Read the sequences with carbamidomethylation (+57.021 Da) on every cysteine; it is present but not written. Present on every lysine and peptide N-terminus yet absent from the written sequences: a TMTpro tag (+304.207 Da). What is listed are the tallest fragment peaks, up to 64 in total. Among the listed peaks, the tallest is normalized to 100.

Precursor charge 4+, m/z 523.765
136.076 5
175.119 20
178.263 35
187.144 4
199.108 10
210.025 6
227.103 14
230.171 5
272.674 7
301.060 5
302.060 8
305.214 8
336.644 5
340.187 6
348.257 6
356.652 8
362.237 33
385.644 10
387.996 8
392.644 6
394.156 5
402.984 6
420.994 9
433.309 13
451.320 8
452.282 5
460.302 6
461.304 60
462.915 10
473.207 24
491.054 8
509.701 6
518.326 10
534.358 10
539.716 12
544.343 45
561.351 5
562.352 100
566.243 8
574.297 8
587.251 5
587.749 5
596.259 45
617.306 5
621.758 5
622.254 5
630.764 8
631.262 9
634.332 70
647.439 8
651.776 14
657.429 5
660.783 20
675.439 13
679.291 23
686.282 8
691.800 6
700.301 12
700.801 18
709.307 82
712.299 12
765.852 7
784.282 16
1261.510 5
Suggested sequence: GVTLPELYQDPAYQR + a calcium ion in place of two protons (+37.947 Da) (site open) - very likely
Precursor neutral mass: 2091.031 Da
Fragment ions: 562.352 (b3+); 709.307 (y11++); 634.332 (y5+); 461.304 (b2+); 596.259 (y9++); 544.343 (b3-H2O+); 362.237 (b1+); 175.119 (y1+); 660.783 (y10++); 700.801 (y11-NH3++); 784.282 (int PELYQD(ca)); 651.776 (y10-H2O++); 227.103 (int PE); 433.309 (a2+); 675.439 (b4+); 539.716 (y8++); 700.301 (y11-H2O++); 534.358 (a3+); 385.644 (y6-NH3++); 199.108 (int PE-CO); 305.214 (cleaved tag); 647.439 (a4+); 765.852 (y12++); 340.187 (int LPE); 617.306 (y5-NH3+); 136.076 (immonium Y); 394.156 (y6++); 657.429 (b4-H2O+); 587.749 (y9-NH3++); 587.251 (y9-H2O++)

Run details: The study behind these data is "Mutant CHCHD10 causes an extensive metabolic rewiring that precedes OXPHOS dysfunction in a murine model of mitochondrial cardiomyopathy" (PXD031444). Biological source: Mus musculus. Conditions of this sample: material: heart. Enzyme used for proteolysis: trypsin. Instrument = Orbitrap Fusion Lumos; fragmentation = HCD.